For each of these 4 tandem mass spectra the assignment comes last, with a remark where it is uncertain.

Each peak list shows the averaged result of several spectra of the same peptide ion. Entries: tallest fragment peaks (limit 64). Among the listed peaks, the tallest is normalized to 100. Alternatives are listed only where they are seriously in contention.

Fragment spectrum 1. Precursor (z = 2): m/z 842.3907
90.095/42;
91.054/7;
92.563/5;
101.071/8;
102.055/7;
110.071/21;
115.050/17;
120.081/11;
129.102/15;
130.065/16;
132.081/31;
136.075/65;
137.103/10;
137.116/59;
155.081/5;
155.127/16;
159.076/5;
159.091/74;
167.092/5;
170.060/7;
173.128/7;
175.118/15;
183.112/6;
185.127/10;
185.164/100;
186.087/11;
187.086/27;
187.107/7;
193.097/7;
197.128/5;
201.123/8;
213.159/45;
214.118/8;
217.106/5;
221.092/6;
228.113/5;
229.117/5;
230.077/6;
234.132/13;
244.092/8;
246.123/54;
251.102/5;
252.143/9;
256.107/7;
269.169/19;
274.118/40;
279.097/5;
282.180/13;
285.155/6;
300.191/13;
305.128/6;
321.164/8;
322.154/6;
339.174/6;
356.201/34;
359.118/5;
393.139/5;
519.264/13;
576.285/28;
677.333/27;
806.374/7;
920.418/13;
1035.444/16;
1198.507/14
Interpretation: LVSWYDNETGYSNK[+8.0142]
Chance of being right: 99%
Runners-up: none found
Identified fragments: 155.127 -> y1 +K[+8.0142]; 269.169 -> y2 +N; 356.201 -> y3 +S; 519.264 -> y4 +Y; 576.285 -> y5 +G; 677.333 -> y6 +T; 806.374 -> y7 +E; 920.418 -> y8 +N; 1035.444 -> y9 +D; 1198.507 -> y10 +Y; 213.159 -> b2 +LV; 300.191 -> b3 +S; 137.116 -> y1-H2O; 252.143 -> y2-NH3; 339.174 -> y3-NH3; 282.180 -> b3-H2O; 185.164 -> a2; 159.076 -> int TG; 187.107 -> int VS; 193.097 -> int GY-CO; 221.092 -> int GY; 230.077 -> int DN; 244.092 -> int NE; 246.123 -> int SW-CO; 251.102 -> int YS; 256.107 -> int SW-H2O; 274.118 -> int SW; 279.097 -> int YD; 359.118 -> int DNE; 393.139 -> int YDN; 102.055 -> imm. E; 136.075 -> imm. Y; 159.091 -> imm. W

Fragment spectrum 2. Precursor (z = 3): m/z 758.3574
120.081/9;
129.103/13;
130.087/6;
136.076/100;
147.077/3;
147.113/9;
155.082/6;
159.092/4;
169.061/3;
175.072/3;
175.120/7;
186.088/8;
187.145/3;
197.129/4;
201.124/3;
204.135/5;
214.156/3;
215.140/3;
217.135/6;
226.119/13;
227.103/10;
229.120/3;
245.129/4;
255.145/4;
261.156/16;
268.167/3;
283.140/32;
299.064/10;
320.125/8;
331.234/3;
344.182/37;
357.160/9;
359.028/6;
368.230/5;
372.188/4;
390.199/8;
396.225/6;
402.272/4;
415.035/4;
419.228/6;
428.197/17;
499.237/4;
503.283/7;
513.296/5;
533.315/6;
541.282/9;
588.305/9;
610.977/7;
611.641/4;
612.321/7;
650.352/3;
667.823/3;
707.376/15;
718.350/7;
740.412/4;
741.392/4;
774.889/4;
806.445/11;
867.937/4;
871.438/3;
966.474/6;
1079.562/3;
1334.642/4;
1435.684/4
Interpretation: SSYPGQIT[+42.0106]GNM[+15.9949]IC[+57.0215]VGFLEGGK
Chance of being right: 99%
Runners-up: none found
Identified fragments: 147.113 -> y1 +K; 204.135 -> y2 +G; 261.156 -> y3 +G; 390.199 -> y4 +E; 503.283 -> y5 +L; 650.352 -> y6 +F; 707.376 -> y7 +G; 806.445 -> y8 +V; 966.474 -> y9 +C[+57.0215]; 1079.562 -> y10 +I; 175.072 -> b2 +SS; 129.103 -> y1-H2O; 130.087 -> y1-NH3; 372.188 -> y4-H2O; 320.125 -> b3-H2O; 147.077 -> a2; 283.140 -> int PGQ; 396.225 -> int PGQI; 120.081 -> imm. F; 136.076 -> imm. Y

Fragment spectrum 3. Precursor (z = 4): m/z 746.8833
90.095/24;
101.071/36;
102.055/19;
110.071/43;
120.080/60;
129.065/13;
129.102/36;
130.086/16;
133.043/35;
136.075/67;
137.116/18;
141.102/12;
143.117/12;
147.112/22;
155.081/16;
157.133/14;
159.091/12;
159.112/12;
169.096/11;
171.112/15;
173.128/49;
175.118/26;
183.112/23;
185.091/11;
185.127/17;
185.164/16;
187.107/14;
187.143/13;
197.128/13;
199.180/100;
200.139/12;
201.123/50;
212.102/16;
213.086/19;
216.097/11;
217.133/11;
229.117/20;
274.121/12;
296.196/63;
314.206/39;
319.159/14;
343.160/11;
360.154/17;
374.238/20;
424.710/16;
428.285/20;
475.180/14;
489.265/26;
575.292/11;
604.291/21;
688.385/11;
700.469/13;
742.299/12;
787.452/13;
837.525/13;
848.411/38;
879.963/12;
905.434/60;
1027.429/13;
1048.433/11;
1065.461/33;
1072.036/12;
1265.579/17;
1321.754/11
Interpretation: LTN[+0.9840]GFEVTSYIGGEGHNLQEHSVILIR
Chance of being right: 60%
Runners-up: none found
Identified fragments: 175.118 -> y1 +R; 700.469 -> y6; 837.525 -> y7 +H; 1321.754 -> y11; 879.963 -> y16(2+); 197.128 -> b2-H2O; 187.143 -> a2; 101.071 -> imm. Q; 102.055 -> imm. E; 110.071 -> imm. H; 120.080 -> imm. F; 136.075 -> imm. Y

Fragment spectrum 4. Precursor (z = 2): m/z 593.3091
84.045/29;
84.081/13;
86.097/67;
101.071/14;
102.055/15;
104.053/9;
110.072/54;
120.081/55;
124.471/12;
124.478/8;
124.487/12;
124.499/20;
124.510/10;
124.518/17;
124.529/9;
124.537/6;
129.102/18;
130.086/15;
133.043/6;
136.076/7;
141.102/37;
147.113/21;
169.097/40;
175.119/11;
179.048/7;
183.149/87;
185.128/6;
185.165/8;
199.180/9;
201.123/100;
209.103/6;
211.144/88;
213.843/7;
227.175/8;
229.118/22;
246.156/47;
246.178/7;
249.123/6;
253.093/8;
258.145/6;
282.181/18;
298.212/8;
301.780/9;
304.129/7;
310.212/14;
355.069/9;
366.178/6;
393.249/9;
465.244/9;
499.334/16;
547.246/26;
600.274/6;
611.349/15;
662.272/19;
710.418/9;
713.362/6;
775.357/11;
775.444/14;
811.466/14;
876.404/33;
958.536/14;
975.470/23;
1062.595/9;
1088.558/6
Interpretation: PLVTIDGEDAR
Chance of being right: 99%
Runners-up: none found
Identified fragments: 175.119 -> y1 +R; 246.156 -> y2 +A; 547.246 -> y5 +GED; 662.272 -> y6 +D; 775.357 -> y7 +I; 876.404 -> y8 +T; 975.470 -> y9 +V; 1088.558 -> y10 +L; 211.144 -> b2 +PL; 310.212 -> b3 +V; 393.249 -> b4-H2O; 183.149 -> a2; 84.045 -> imm. E-H2O; 86.097 -> imm. L/I; 102.055 -> imm. E

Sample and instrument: Sample origin: Escherichia coli. The peptide ions were fragmented by HCD.